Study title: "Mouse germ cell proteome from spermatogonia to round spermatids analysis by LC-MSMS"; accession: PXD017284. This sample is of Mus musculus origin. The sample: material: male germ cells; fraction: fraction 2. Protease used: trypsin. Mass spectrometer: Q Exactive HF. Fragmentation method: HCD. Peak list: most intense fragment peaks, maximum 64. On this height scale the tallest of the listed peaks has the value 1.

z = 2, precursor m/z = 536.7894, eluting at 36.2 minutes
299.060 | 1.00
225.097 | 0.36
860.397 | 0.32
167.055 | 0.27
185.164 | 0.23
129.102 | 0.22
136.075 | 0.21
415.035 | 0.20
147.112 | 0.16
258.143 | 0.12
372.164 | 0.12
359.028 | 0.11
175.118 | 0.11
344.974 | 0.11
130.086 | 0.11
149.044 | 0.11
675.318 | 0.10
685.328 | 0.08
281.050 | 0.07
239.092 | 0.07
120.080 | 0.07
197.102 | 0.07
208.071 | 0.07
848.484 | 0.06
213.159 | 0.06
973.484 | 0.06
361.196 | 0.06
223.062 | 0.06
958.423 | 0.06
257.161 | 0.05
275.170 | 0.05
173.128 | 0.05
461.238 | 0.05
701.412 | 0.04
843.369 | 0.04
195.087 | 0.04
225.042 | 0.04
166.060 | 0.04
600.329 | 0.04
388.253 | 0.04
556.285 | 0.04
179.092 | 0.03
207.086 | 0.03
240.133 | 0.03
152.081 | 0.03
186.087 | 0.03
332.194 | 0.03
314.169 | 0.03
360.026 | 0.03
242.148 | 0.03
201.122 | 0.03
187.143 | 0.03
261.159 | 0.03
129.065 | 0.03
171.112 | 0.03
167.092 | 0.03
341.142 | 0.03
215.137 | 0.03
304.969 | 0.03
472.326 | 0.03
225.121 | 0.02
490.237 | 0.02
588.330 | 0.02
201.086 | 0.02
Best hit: SHFLAEIQK
Estimated confidence: 0.99
Elemental formula: C49H77N13O14
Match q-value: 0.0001
Organism: Mus musculus
Neutral mass: 1071.564 Da
Order taken from the database: S1-H2
Explained peaks: 147.11 (y1) | 275.17 (y2) | 388.25 (y3) | 588.33 (y5) | 701.41 (y6) | 848.48 (y7) | 225.10 (b2) | 372.16 (b3) | 556.29 (b5) | 685.33 (b6) | 129.10 (y1-H2O) | 130.09 (y1-NH3) | 257.16 (y2-H2O) | 258.14 (y2-NH3) | 207.09 (b2-H2O) | 197.10 (a2) | 314.17 (internal-LAE) | 332.19 (internal-FLA) | 461.24 (internal-FLAE) | 120.08 (imm(F))
Apparently also in the isolation window: VLGQGQEWR (2+), giving 175.12 (y1) | 213.16 (b2) | 361.20 (y2) | 490.24 (y3) | 675.32 (y5) | 860.40 (y7) | 973.48 (y8)